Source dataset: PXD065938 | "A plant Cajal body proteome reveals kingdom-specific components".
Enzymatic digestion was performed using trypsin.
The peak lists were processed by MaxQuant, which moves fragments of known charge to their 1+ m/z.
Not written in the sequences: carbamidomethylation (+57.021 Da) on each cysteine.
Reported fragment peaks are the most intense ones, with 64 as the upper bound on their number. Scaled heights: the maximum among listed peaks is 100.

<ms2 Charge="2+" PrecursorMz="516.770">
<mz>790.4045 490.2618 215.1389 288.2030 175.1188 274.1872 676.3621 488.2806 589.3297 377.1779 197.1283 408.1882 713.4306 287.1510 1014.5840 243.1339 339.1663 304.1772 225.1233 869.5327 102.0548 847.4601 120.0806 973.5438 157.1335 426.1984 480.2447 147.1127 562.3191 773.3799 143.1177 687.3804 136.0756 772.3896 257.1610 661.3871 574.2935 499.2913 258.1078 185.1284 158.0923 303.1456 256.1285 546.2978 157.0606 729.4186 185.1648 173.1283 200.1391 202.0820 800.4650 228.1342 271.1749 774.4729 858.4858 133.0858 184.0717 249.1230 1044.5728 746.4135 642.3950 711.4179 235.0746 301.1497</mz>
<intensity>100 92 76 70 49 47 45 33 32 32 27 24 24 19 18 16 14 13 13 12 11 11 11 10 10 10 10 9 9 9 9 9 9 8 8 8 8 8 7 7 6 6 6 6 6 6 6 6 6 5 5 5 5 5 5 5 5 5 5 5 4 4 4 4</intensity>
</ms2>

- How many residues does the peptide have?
  9 residues in total.

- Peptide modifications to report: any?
  No, none to report.

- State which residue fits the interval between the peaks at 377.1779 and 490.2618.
  The match is leucine or isoleucine (L/I): gap 113.0839, residue mass 113.0841.

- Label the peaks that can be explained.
  a1 at 102.0548, y1-NH3 at 158.0923, y1 at 175.1188, int NS-H2O at 184.0717, int IN-CO at 200.1391, int NS at 202.0820, a2 at 215.1389, b2-H2O at 225.1233, int IN at 228.1342, b2 at 243.1339, int NSV at 301.1497, b3-H2O at 339.1663, y3 at 377.1779, b4-H2O at 426.1984, y4 at 490.2618, y5 at 589.3297, y6 at 676.3621, y7-H2O at 772.3896, y7-NH3 at 773.3799, y7 at 790.4045

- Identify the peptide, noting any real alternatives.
  EINSVLSDR [very strong]